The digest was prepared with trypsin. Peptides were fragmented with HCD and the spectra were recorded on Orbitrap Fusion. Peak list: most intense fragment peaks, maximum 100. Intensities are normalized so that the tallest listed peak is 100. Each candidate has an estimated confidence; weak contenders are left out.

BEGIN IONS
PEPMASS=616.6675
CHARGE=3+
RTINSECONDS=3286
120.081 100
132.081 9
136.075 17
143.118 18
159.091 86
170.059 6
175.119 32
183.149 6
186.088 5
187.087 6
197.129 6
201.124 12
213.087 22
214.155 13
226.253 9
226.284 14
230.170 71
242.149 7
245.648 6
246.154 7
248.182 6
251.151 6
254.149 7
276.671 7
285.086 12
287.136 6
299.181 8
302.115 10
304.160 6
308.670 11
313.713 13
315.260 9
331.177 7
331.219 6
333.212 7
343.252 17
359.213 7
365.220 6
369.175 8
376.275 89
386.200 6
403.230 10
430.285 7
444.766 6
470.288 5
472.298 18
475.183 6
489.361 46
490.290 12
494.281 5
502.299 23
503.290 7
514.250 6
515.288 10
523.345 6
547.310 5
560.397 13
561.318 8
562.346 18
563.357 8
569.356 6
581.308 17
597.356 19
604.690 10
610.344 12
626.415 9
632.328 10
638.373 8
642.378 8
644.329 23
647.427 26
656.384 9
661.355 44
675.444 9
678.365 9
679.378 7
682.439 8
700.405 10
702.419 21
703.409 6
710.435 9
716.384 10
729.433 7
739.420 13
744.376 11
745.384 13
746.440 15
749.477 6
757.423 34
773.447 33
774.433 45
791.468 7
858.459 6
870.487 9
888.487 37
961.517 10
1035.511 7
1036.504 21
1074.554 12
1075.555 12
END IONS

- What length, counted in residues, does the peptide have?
  14 residues.

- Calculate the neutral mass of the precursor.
  1846.981 Da; that is (m/z − 1.00728) times 3.

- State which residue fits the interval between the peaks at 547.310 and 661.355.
  The difference is 114.045, which corresponds to asparagine (N), residue mass 114.043.

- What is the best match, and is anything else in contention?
  #1 [TMT6plex]-IM[Oxidation]GNIWDASLVVER - 99%

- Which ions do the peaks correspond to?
  159.091 imm W; 175.119 y(1); 230.170 tag ion; 287.136 y(2)-NH3; 304.160 y(2); 315.260 a(1); 343.252 b(1); 386.200 y(3)-NH3; 403.230 y(3); 490.290 b(2); 502.299 y(4); 547.310 b(3); 597.356 b(4)-CH4SO; 644.329 b(4)-NH3; 661.355 b(4); 702.419 y(6); 710.435 b(5)-CH4SO; 744.376 y(13)-H2O++; 746.440 a(5); 757.423 b(5)-NH3; 773.447 y(7); 774.433 b(5); 888.487 y(8); 1074.554 y(9); 1075.555 b(7)